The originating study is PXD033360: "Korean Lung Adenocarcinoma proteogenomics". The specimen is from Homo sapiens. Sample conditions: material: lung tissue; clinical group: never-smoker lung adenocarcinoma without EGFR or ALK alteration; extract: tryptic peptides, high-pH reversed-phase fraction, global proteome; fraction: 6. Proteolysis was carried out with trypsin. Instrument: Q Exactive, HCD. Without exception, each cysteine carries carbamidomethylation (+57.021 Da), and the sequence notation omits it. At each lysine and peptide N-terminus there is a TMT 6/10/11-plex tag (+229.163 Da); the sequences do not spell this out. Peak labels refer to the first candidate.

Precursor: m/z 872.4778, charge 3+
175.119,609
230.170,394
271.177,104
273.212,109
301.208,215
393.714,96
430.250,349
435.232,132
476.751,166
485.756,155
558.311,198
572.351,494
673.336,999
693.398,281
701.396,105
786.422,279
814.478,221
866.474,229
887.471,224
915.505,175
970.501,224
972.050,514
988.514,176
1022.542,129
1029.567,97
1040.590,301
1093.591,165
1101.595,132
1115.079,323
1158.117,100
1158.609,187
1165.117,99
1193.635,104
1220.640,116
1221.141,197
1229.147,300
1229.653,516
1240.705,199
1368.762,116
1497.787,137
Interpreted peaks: 175.119 y1, 572.351 y5, 701.396 y6, 814.478 y7, 693.398 y12^2+, 915.505 y16^2+, 972.050 y17^2+, 1029.567 y18^2+, 1093.591 y19^2+, 1158.117 y20^2+, 301.208 b1, 430.250 b2, 558.311 b3, 673.336 b4, 786.422 b5, 887.471 b6, 988.514 b7, 1101.595 b8, 1022.542 b16^2+, 1115.079 b18^2+, 271.177 y2-NH3, 1040.590 y9-NH3, 1240.705 y11-NH3, 1368.762 y12-NH3, 1497.787 y13-NH3, 970.501 b7-H2O, 273.212 a1, 866.474 p-H2O^3+, 230.170 whole tag, 1158.609 y20^2+ iso1
What it could be:
1. AEQDITTLEQSISRLEGQVLR (prob. 99%)
Theoretical neutral mass: 2614.4129 Da
Share of listed intensity explained: 81%
Backbone bonds with an ion: 14 of 20
Protein match: Leucine-rich repeat flightless-interacting protein 2 (LRRFIP2, Q9Y608)
Residues: 640-660
Precursor neutral mass: 2614.412 Da